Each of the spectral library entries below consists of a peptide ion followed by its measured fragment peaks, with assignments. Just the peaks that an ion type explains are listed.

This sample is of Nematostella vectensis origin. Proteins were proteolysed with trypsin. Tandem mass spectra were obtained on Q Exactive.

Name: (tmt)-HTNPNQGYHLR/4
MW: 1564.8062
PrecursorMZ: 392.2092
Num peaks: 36
101.071 11 Imm-Q
110.071 71 Imm-H
112.087 7 Imm-R-NH3
136.075 54 Imm-Y
158.092 7 y1-NH3
175.118 55 y1
212.102 28 int(NP)
216.097 5 int(TN)
223.155 6 int(HL-CO)
230.169 56 cleaved tag
243.108 5 int(NQ)
251.150 7 int(HL)
271.175 5 y2-NH3
288.202 47 y2
339.233 100 a1
340.160 5 int(PNQ)
367.228 93 b1
408.234 7 y3-NH3
425.260 76 y3
440.280 13 a2
450.265 39 b2-H2O
468.275 21 b2
554.323 12 a3
564.307 23 b3-H2O
565.289 5 b3-NH3
582.317 41 b3
588.323 19 y4
645.344 33 y5
756.376 9 y6-NH3
773.402 20 y6
776.386 6 b5-NH3
793.413 11 b5
870.418 12 y7-NH3
887.444 26 y7
967.473 5 y8-NH3
984.496 17 y8
Chance of being right: 0.99

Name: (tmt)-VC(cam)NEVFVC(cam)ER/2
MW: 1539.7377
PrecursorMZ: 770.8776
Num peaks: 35
102.055 5 Imm-E
112.087 11 Imm-R-NH3
120.081 37 Imm-F
133.043 20 Imm-C(cam)
158.092 10 y1-NH3
175.119 80 y1
230.170 100 cleaved tag
262.085 6 int(C(cam)E-CO)
287.134 6 y2-NH3
290.080 10 int(C(cam)E)
301.243 30 a1
304.161 9 y2
329.238 30 b1
404.123 8 int(C(cam)NE)
447.165 20 y3-NH3
461.273 4 a2
464.189 6 y3
489.269 11 b2
503.191 5 int(C(cam)NEV)
563.258 6 y4
603.312 9 b3
704.358 11 a4
710.327 11 y5
732.354 39 b4
762.361 16 precursor-NH3++
803.426 6 a5
809.395 18 y6
831.421 48 b5
938.437 9 y7
950.496 7 a6
978.489 41 b6
1052.480 10 y8
1077.558 20 b7
1212.510 45 y9
1237.580 5 b8
Chance of being right: 0.99

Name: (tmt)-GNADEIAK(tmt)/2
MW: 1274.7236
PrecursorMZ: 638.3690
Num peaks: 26
230.169 100 cleaved tag
259.196 7 a1
287.190 17 b1
373.238 9 a2
376.274 44 y1
401.233 24 b2
444.275 12 a3
447.311 48 y2
472.270 15 b3
560.395 28 y3
570.270 3 b4-NH3
587.297 87 b4
671.425 8 y4-H2O
688.343 13 a5
689.437 49 y4
699.314 2 b5-NH3
716.338 66 b5
787.435 2 y5-NH3
801.427 12 a6
804.463 17 y5
829.422 39 b6
872.464 4 a7
875.500 11 y6
900.458 30 b7
972.519 4 y7-NH3
989.542 8 y7
Chance of being right: 0.99

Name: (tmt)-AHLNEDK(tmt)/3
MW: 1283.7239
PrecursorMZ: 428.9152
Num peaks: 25
102.055 3 Imm-E
110.071 38 Imm-H
216.097 2 int(NE-CO)
223.155 1 int(HL-CO)
226.082 1 int(NE-H2O)
230.170 30 cleaved tag
244.092 2 int(NE)
251.148 2 int(HL)
273.212 7 a1
301.206 33 b1
376.275 32 y1
410.270 59 a2
438.265 100 b2
491.302 19 y2
523.354 5 a3
551.349 9 b3
602.333 6 y3-H2O
620.343 13 y3
637.396 3 a4
665.392 12 b4
717.360 6 y4-NH3
734.386 11 y4
777.409 2 b5-NH3
794.434 2 b5
892.435 3 b6-NH3
Chance of being right: 0.99